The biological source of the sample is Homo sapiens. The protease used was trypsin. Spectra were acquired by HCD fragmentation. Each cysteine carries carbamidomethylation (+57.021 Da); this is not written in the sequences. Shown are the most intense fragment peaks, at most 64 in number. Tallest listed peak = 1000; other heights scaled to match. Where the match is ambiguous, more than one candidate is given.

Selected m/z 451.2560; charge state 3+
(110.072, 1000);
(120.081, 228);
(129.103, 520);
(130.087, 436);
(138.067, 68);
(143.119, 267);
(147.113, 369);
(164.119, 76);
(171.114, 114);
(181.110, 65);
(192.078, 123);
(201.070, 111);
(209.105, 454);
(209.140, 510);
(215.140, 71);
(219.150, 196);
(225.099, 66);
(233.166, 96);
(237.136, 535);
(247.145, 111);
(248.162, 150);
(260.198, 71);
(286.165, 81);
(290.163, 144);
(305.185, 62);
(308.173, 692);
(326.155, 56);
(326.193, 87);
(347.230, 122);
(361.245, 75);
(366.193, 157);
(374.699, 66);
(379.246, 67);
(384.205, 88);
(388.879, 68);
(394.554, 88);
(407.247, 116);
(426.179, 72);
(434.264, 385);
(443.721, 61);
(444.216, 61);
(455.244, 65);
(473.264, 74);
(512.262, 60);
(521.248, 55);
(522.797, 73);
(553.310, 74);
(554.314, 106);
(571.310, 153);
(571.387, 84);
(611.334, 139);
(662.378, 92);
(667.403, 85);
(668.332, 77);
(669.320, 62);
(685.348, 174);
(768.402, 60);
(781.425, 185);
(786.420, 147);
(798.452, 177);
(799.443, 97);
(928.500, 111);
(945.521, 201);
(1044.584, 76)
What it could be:
1) VAHVFLNHSSLK (confidence 99%)
Modified residues: none; Share of listed intensity explained: 74%; Cleavages seen: 10 of 11; From protein: Long-chain fatty acid transport protein 6 (SLC27A6, Q9Y2P4); Location: 92-103; Taxon: Homo sapiens; Residues the ladder does not order: V1-A2
Fragment annotation:
110.072	Imm-H
308.173	b3
237.136	int HV
129.103	y1-H2O
209.140	int HV-CO
209.105	int AH
130.087	y1-NH3
434.264	y4
147.113	y1
143.119	a2
120.081	Imm-F
945.521	y8
219.150	int VF-CO
798.452	y7
290.163	b3-H2O
347.230	y3
407.247	b4
171.114	b2
247.145	int VF
928.500	y8-NH3
554.314	b5
384.205	int HVF
394.554	y10+++
667.403	b6
286.165	y5++
1044.584	y9
473.264	y8++
553.310	y5-H2O
522.797	y9++
260.198	y2
379.246	a4
225.099	int HS
455.244	int AHVF
181.110	int AH-CO
512.262	int FLNH